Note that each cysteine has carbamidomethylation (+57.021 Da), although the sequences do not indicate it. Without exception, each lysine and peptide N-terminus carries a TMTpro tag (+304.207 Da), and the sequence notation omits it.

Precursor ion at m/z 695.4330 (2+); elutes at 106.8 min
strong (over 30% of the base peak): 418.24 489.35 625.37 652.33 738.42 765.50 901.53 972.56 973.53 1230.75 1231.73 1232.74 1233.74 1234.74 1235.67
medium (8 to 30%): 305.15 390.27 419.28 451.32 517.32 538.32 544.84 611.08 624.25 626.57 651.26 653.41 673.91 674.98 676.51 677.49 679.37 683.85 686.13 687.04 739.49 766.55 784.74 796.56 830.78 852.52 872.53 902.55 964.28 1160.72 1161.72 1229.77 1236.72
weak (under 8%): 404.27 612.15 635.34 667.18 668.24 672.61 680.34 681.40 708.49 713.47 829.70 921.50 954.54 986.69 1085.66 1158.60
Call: IAYISSK
Chance of being right: 99%
PTMs: only the fixed ones
Calculated mass: 1388.8524 Da
Precursor error: -0.7 ppm
Matched intensity: 48%
Backbone bonds with an ion: 6 of 6
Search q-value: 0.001
Observed mass: 1388.851 Da
Order taken from the database: none
Peak labels: 451.32 = y1, 538.32 = y2, 625.37 = y3, 738.42 = y4, 901.53 = y5, 972.56 = y6, 418.24 = b1, 489.35 = b2, 652.33 = b3, 765.50 = b4, 852.52 = b5, 954.54 = y6-H2O, 635.34 = b3-NH3, 921.50 = b6-H2O, 390.27 = a1, 624.25 = a3, 419.28 = b1 isotope, 653.41 = b3 isotope, 739.49 = y4 isotope, 766.55 = b4 isotope, 902.55 = y5 isotope, 973.53 = y6 isotope

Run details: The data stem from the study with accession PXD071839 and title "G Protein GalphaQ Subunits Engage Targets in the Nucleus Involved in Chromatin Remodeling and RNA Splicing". This one is from Homo sapiens. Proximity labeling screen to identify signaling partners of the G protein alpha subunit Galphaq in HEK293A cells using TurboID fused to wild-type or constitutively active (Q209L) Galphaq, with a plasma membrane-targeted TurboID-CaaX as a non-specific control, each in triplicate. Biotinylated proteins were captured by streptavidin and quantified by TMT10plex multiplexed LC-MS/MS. Conditions of this sample: strain: HEK293A; material: cells; extract: streptavidin pulldown of biotinylated proteins; multiplexed conditions: Galphaq(Q209L)-TurboID, Galphaq(wild type)-TurboID, TurboID-CaaX control. Proteolysis was carried out with trypsin. Acquisition: CID on Orbitrap Fusion. Fragment masses are of low resolution, good to about 0.5 m/z.